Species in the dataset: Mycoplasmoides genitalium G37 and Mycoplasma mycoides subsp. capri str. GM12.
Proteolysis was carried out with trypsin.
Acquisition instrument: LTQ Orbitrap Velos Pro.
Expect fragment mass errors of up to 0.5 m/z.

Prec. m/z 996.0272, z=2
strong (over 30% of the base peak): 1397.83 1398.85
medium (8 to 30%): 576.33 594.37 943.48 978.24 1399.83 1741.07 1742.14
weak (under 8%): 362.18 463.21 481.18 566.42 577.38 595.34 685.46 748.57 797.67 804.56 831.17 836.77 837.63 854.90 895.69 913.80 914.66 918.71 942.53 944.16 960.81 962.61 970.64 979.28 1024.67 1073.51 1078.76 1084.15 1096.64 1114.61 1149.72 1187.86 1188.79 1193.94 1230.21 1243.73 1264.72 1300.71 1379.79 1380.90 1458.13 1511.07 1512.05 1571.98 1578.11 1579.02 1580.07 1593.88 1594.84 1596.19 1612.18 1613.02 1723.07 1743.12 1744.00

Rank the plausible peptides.
HIETIPIYEFTNITATK 99%

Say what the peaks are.
748.57 y7 | 895.69 y8 | 1024.67 y9 | 1187.86 y10 | 1300.71 y11 | 1397.83 y12 | 1511.07 y13 | 1741.07 y15 | 481.18 b4 | 594.37 b5 | 804.56 b7 | 1096.64 b9 | 1243.73 b10 | 1571.98 b13 | 1379.79 y12-18 | 1380.90 y12-17 | 1593.88 y14-18 | 1723.07 y15-18 | 362.18 b3-18 | 463.21 b4-18 | 576.33 b5-18 | 566.42 a5 | 577.38 b5-18 iso1 | 595.34 b5 iso1 | 1188.79 y10 iso1 | 1398.85 y12 iso1 | 1742.14 y15 iso1